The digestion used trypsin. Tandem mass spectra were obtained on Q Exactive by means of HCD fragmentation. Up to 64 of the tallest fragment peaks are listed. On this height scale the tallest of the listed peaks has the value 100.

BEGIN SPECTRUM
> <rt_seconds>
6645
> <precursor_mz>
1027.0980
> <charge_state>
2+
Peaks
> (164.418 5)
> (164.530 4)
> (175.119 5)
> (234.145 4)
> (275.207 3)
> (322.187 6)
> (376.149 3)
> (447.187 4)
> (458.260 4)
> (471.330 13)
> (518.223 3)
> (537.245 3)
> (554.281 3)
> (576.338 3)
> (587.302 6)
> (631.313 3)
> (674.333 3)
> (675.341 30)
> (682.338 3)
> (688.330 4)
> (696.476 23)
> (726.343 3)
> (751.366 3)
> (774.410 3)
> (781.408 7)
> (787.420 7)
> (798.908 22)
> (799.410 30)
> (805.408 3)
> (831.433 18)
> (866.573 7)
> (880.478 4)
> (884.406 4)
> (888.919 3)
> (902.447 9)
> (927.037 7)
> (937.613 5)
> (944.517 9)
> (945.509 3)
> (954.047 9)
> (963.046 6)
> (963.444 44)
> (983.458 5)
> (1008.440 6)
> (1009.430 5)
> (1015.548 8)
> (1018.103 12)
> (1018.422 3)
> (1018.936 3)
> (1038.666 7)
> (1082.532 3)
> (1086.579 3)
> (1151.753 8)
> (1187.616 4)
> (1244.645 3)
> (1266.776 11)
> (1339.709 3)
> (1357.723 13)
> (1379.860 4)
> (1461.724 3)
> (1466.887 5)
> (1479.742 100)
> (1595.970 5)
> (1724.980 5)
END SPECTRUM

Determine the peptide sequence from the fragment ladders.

Precursor: m/z 1027.0980; charge: 2+; neutral mass: 2052.181 Da.

y series, C-terminal end first, starting from the mass of water plus a proton (19.018):
y2 275.207: +256.189 = maybe K + K
y4 471.330: +196.123 = a gap that could be P + V
y6 696.476: +225.146 = a gap that could be K + P
y8 866.573: +170.097 = a gap that could be A + V, or G + L/I
y9 937.613: +71.040 = A
y10 1038.666: +101.053 = T
y11 1151.753: +113.087 = L/I
y12 1266.776: +115.023 = D
y13 1379.860: +113.084 = L/I
y14 1466.887: +87.027 = S
y16 1724.980: +258.093 = maybe E + E
The whole peptide (MH+) lies 328.21 above the last y ion, matching residues not identified by this step

b series from the N-terminal end, starting value H+ (1.007):
b(n) 458.260: +457.253 = residues not identified by this step
b(n) 587.302: +129.042 = E
b(n) 674.333: +87.031 = S
b(n) 787.420: +113.087 = L/I
b(n) 902.447: +115.027 = D
b(n) 1187.616: +285.169 = residues not identified by this step
b(n) 1244.645: +57.029 = G
b(n) 1357.723: +113.078 = L/I

The complement of y 1724.980 lies 129.04 from b 458.260: E

Reading, N- to C-terminus: {328.21}EESLDLTAGL{225.146}{196.123}{256.189} (unresolved stretches are given as masses). Any L could be I.

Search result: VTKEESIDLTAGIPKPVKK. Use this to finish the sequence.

VTK weighs 328.211, for the gap of 328.21.
PK weighs 225.148, for the gap of 225.146.
PV weighs 196.121, for the gap of 196.123.
KK weighs 256.190, for the gap of 256.189.
Its calculated mass is 2052.183 Da, and the precursor gives 2052.181.

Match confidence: 99%
Peaks accounted for: 275.207 (y2), 458.260 (b4), 471.330 (y4), 587.302 (b5), 674.333 (b6), 696.476 (y6), 787.420 (b7), 866.573 (y8), 902.447 (b8), 927.037 (y17 2+), 937.613 (y9), 954.047 (b18 2+), 1018.103 (precursor-H2O 2+), 1038.666 (y10), 1151.753 (y11), 1187.616 (b11), 1244.645 (b12), 1266.776 (y12), 1339.709 (b13-H2O), 1357.723 (b13), 1379.860 (y13), 1466.887 (y14), 1724.980 (y16)